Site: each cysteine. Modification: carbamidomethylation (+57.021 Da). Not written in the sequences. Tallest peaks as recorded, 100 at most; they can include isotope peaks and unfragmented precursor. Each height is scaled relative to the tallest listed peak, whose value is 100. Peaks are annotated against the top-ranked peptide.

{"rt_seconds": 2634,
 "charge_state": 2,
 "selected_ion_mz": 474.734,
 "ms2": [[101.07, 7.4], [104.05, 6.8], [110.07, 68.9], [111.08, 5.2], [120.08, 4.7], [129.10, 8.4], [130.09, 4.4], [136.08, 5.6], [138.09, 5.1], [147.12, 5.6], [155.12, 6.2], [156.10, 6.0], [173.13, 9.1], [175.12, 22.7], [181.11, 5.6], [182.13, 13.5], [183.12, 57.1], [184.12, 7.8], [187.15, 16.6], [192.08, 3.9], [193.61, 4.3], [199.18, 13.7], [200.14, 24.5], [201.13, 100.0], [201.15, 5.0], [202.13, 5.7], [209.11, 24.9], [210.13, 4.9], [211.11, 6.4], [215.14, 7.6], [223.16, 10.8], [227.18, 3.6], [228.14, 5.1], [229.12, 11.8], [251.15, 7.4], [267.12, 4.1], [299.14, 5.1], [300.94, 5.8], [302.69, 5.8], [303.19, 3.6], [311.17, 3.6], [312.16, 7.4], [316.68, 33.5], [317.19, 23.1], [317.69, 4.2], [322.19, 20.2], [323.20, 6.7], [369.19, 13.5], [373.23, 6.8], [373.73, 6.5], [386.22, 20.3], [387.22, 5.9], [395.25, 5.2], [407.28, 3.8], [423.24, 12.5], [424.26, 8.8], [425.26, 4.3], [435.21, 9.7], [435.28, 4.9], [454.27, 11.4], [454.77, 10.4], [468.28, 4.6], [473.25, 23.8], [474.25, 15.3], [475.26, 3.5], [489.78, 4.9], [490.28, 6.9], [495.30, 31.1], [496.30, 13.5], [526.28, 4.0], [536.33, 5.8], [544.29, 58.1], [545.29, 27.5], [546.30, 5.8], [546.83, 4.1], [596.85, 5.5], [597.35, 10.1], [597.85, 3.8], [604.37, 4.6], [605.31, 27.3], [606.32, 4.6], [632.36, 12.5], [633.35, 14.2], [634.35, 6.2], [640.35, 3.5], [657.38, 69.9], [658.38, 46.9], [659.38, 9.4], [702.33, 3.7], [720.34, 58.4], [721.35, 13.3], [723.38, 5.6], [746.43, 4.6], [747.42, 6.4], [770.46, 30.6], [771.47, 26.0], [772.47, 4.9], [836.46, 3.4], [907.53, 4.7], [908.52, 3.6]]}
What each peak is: 175.12 y1, 435.21 y3, 605.31 y5, 720.34 y6, 229.12 b2, 702.33 y6-18, 211.11 b2-18, 201.13 a2, 104.05 imm(M), 202.13 a2+i, 606.32 y5+i, 721.35 y6+i
Top hit: DIDGLMER (prob. 99%)
Explained intensity: 20%
Backbone bonds with an ion: 4 of 7
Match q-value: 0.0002
Taxon: Brochothrix thermosphacta
Probable second peptide in the scan: QVTLAHIIASPNR [z=3] - 228.14 b2, 386.22 y3, 473.25 y4, 544.29 y5, 657.38 y6, 770.46 y7

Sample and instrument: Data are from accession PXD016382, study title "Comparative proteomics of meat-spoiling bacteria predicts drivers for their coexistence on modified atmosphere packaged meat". Sample details: material: bacterial cells; medium: meat simulation medium; time: exponential growth phase. For digestion, trypsin was used. Spectra were acquired by HCD fragmentation; the instrument was Q Exactive HF-X.